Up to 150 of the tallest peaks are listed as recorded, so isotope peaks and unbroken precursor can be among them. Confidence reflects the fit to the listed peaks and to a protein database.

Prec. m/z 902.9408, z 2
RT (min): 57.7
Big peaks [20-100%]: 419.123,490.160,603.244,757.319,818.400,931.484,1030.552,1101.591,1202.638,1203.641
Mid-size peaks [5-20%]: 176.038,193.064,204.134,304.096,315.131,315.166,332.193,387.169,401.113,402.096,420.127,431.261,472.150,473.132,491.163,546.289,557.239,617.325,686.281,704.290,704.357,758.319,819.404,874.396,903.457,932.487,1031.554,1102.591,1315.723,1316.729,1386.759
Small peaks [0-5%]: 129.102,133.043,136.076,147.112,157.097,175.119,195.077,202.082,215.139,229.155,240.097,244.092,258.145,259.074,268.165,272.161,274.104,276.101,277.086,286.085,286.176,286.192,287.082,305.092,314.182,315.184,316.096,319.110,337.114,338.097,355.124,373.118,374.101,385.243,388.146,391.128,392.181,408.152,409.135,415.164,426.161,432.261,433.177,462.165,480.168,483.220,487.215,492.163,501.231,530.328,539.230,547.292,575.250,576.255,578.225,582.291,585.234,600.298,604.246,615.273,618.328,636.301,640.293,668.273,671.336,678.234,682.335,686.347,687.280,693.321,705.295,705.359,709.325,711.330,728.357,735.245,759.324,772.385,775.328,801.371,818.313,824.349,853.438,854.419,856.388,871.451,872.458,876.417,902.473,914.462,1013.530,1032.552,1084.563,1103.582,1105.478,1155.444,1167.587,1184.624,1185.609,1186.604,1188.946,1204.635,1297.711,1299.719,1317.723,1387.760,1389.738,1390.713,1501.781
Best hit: [Formyl]-M[Oxidation]QDAITAVINSADVQGK
Est. probability: 85%
Alternative assignments: anything else 15%
Elemental formula: C74H125N21O29S
Mass error: -0.1 ppm
Bond coverage: 16 of 16
From protein: Allophycocyanin beta chain (apcB, Q01952)
Protein's organism: Synechocystis sp.
Observed mass: 1803.867 Da
Stretches of unproven order: none
Ions assigned: b4+ 490.160, b3+ 419.123, y12+ 1202.638, y9+ 931.484, y10+ 1030.552, y12+ iso1 1203.641, b7-H2O+ 757.319, y8+ 818.400, y11+ 1101.591, b5+ 603.244, b6-H2O+ 686.281, y13+ 1315.723, b4-H2O+ 472.150, y3+ 332.193, y9+ iso1 932.487, b4+ iso1 491.163, y7+ 704.357, y5+ 546.289, b3-H2O+ 401.113, y2+ 204.134, y10+ iso1 1031.554, b6+ 704.290, y13+ iso1 1316.729, y4+ 431.261, b2+ 304.096, b3+ iso1 420.127, b3-NH3+ 402.096, y8+ iso1 819.404, y11+ iso1 1102.591, y3-NH3+ 315.166, b4-NH3+ 473.132, y6+ 617.325, b8+ 874.396, b7-H2O+ iso1 758.319, b1+ 176.038, y14+ 1386.759, internal QDA 315.131, y12-NH3+ 1185.609, a5+ 575.250, b6-H2O+ iso1 687.280, y1-H2O+ 129.102, y8-NH3+ 801.371, y3-H2O+ 314.182, internal QD 244.092, b5+ iso1 604.246, y14+ iso1 1387.760, y9-NH3+ 914.462, y6-NH3+ 600.298, b3-CH4SO+ 355.124, b4-CH4SO+ 426.161, b7+ 775.328, y12-H2O+ 1184.624, y10-NH3+ 1013.530, y7+ iso1 705.359, a3+ 391.128, y15+ 1501.781, b5-H2O+ 585.234, internal NSAD 388.146, b2-H2O+ 286.085, a2+ 276.101, y6+ iso1 618.328, internal AIT 286.176, b6+ iso1 705.295, y12+ iso2 1204.635, y12-NH3+ iso1 1186.604, y13-H2O+ 1297.711, y7-H2O+ 686.347, y3-H2O+ iso1 315.184, y4+ iso1 432.261, b4+ iso2 492.163, b6-CH4SO+ 640.293, y10+ iso2 1032.552, internal NS 202.082, y1+ 147.112, y5+ iso1 547.292, internal IT 215.139, y11-NH3+ 1084.563, internal AIT-H2O 268.165, a4+ 462.165, b2-CH4SO+ 240.097, b7-H2O+ iso2 759.324, internal TAV 272.161, y13+ iso2 1317.723, internal ITAV 385.243, a5+ iso1 576.255, internal SAD 274.104, b8-H2O+ 856.388, b7-CH4SO+ 711.330

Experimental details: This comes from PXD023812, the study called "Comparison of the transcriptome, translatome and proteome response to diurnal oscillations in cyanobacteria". In terms of species, the sample is from Synechocystis sp. PCC 6803 substr. GT-I. The sample: strain: PCC 6803 substrain GT-I; material: cells; medium: BG-11; setting: turbidostat photobioreactor, artificial day-night light regime, 7% CO2. enzyme=trypsin. MS instrument: Q Exactive HF | fragmentation: HCD.